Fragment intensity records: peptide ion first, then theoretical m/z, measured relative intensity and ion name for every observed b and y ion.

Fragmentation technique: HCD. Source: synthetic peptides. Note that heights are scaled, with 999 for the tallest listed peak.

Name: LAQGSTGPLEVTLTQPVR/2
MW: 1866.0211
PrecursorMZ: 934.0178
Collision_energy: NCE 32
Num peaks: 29
175.119 200 y1
185.128 230 b2
274.187 30 y2
313.187 200 b3
370.208 200 b4
371.240 809 y3
457.241 50 b5
499.299 260 y4
558.288 20 b6
600.346 500 y5
615.310 50 b7
626.867 80 y11++
655.377 20 y12++
713.430 280 y6
814.478 819 y7
825.446 30 b9
841.957 40 y16++
877.476 20 y17++
913.547 729 y8
954.489 30 b10
1042.589 470 y9
1053.557 20 b11
1155.673 100 y10
1252.726 969 y11
1309.747 999 y12
1410.795 490 y13
1497.827 200 y14
1554.849 410 y15
1682.907 20 y16

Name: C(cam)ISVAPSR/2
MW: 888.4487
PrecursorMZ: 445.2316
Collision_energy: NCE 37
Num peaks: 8
175.119 180 y1
274.122 60 b2
359.204 150 y3
361.154 40 b3
430.241 220 y4
529.309 160 y5
616.341 999 y6
729.425 50 y7

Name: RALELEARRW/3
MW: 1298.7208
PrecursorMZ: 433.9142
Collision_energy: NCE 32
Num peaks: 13
205.097 60 y1
228.146 50 b2
235.640 20 b4++
294.672 999 y4++
341.230 250 b3
361.198 80 y2
415.735 360 y6++
470.272 899 b4
480.257 40 y7++
536.799 150 y8++
572.317 360 y9++
583.356 210 b5
712.399 370 b6

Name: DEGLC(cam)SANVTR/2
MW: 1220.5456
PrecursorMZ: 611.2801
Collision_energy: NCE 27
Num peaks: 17
175.119 50 y1
245.077 260 b2
276.167 100 y2
302.098 689 b3
375.235 40 y3
404.193 180 y7++
415.182 130 b4
460.735 40 y8++
489.278 100 y4
553.767 20 y10++
560.315 150 y5
575.213 30 b5
647.347 500 y6
807.378 999 y7
920.462 70 y8
946.393 10 b9
977.483 260 y9

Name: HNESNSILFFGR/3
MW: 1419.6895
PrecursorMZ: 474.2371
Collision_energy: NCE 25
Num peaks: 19
175.119 30 y1
232.140 60 y2
252.109 30 b2
263.642 40 y4++
291.617 10 b5++
320.184 50 y5++
335.133 160 b6++
379.209 270 y3
381.152 20 b3
391.675 20 b7++
448.217 20 b8++
468.184 40 b4
526.277 699 y4
582.227 120 b5
639.361 999 y5
669.259 589 b6
752.445 50 y6
782.343 220 b7
895.427 60 b8

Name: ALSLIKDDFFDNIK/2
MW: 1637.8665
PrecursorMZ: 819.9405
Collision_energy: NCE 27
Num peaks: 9
147.113 500 y1
185.128 500 b2
260.197 250 y2
272.160 749 b3
374.240 500 y3
385.245 999 b4
498.329 250 b5
1013.457 500 y8
1141.552 749 y9

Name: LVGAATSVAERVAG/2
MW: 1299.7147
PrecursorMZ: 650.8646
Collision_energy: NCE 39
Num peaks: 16
147.076 20 y2
213.160 390 b2
270.181 420 b3
341.218 50 b4
402.246 190 y4
531.289 90 y5
600.335 110 b7
602.326 400 y6
699.404 100 b8
701.394 250 y7
788.426 440 y8
889.474 500 y9
960.511 420 y10
1031.548 120 y11
1088.569 999 y12
1187.638 60 y13

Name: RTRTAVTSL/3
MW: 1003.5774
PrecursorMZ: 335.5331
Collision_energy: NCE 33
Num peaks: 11
132.102 999 y1
207.632 140 b3++
219.134 220 y2
258.156 190 b2
293.675 739 b5++
343.209 280 b6++
393.733 290 b7++
437.249 110 b8++
586.342 100 b5
685.410 70 b6
786.458 100 b7

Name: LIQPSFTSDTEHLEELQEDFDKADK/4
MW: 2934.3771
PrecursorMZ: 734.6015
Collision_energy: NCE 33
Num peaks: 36
147.113 344 y1
227.175 999 b2
262.140 224 y2
333.177 586 y3
355.234 637 b3
362.187 121 y6++
419.701 86 y7++
461.272 655 y4
484.222 69 y8++
548.251 103 y9++
576.299 362 y5
604.793 86 y10++
669.315 155 y11++
716.990 69 y18+++
723.367 586 y6
733.836 103 y12++
750.673 86 y19+++
790.378 138 y13++
838.394 517 y7
858.907 276 y14++
861.057 207 y22+++
864.410 52 b15++
892.089 52 b23+++
923.429 86 y15++
967.437 637 y8
973.953 155 y16++
1031.466 172 y17++
1074.982 293 y18++
1095.495 327 y9
1125.506 413 y19++
1199.040 258 y20++
1208.579 276 y10
1242.556 362 y21++
1337.622 190 y11
1466.665 207 y12
1579.749 103 y13

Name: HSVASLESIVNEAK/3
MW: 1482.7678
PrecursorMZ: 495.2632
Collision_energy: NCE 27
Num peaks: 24
147.113 40 y1
218.150 100 y2
225.098 60 b2
241.622 10 b5++
280.656 20 y5++
298.164 30 b6++
324.167 40 b3
337.198 40 y6++
347.193 40 y3
362.685 60 b7++
380.714 30 y7++
395.204 110 b4
406.201 60 b8++
445.235 10 y8++
461.235 340 y4
482.236 410 b5
560.304 999 y5
595.320 340 b6
673.388 200 y6
724.362 210 b7
760.420 549 y7
811.394 160 b8
889.463 130 y8
924.479 20 b9